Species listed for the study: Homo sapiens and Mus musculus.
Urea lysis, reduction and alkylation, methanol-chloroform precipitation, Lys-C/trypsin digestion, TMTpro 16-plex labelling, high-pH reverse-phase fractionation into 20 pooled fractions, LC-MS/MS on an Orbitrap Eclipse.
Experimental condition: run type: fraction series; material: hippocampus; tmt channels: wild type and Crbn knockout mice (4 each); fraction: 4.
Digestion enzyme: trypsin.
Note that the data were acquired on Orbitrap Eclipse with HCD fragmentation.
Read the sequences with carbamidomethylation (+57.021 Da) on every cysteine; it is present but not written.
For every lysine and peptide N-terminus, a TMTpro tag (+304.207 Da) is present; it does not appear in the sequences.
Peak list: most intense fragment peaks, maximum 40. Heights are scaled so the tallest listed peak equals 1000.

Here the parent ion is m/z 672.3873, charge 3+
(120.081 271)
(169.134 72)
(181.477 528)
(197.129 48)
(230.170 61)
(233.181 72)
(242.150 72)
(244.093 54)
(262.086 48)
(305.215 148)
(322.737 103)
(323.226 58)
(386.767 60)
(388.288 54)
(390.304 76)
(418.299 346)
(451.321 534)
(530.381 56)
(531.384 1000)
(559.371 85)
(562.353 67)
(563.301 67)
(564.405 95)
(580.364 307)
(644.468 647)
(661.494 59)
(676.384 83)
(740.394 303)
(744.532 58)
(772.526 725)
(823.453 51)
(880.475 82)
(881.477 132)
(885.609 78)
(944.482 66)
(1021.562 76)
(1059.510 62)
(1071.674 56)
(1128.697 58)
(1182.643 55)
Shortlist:
1. LLIQLADGFCEK - confident
Modified residues: only the fixed ones; Formula: C79[13C]14H153N17[15N]4O25S; Calculated monoisotopic mass: 2014.1418 Da; Precursor error: -0.9 ppm
Labelled peaks: 451.321 [y1+] | 580.364 [y2+] | 740.394 [y3+] | 944.482 [y5+] | 1059.510 [y6+] | 418.299 [b1+] | 531.384 [b2+] | 644.468 [b3+] | 772.526 [b4+] | 885.609 [b5+] | 1071.674 [b7+] | 1128.697 [b8+] | 562.353 [y2-H2O+] | 390.304 [a1+] | 744.532 [a4+] | 242.150 [int IQ] | 244.093 [int ADG] | 120.081 [F immonium] | 305.215 [cleaved tag]